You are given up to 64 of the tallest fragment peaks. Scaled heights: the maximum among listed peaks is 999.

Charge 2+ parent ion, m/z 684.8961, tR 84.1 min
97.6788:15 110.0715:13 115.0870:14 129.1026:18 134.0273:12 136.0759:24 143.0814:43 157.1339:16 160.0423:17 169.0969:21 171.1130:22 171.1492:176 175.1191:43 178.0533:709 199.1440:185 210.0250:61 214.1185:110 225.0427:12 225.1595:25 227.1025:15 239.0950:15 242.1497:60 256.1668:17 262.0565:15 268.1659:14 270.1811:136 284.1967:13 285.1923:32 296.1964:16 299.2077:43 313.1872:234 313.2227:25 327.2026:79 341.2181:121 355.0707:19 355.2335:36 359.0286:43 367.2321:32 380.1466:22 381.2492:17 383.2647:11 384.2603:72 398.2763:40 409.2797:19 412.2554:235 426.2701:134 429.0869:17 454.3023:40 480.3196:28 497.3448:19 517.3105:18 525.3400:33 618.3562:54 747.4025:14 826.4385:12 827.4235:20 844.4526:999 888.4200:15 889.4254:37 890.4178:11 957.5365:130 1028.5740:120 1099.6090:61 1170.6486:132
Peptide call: VVAAAIPETGVSVR
Estimated confidence: 99%
Modified residues: none | Formula: C60H105N17O19 | Theoretical neutral mass: 1367.7773 Da | Precursor mass error: +0.3 ppm | Explained intensity: 66% | Bond coverage: 9 of 13 | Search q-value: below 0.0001 | Protein match: tRNA pseudouridine synthase A-like protein (LtaPh_1909300, A0A640KFM5) | Measured neutral mass: 1367.778 Da
Ions assigned: 175.1191 y1; 517.3105 y5; 618.3562 y6; 747.4025 y7; 844.4526 y8; 957.5365 y9; 1028.5740 y10; 1099.6090 y11; 1170.6486 y12; 199.1440 b2; 270.1811 b3; 341.2181 b4; 412.2554 b5; 525.3400 b6; 826.4385 y8-H2O; 827.4235 y8-NH3; 171.1492 a2; 313.2227 a4; 384.2603 a5; 497.3448 a6; 115.0870 internal AA-CO; 143.0814 internal AA; 171.1130 internal VA; 214.1185 internal AAA; 227.1025 internal PE; 242.1497 internal VAA; 256.1668 internal AAI; 313.1872 internal VAAA; 327.2026 internal AAAI

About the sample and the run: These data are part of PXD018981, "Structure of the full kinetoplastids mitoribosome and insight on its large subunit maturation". The study's record names Leishmania tarentolae and Trypanosoma cruzi cruzi. Peptides were generated by digestion with trypsin. How were the spectra acquired? On Q Exactive, using HCD.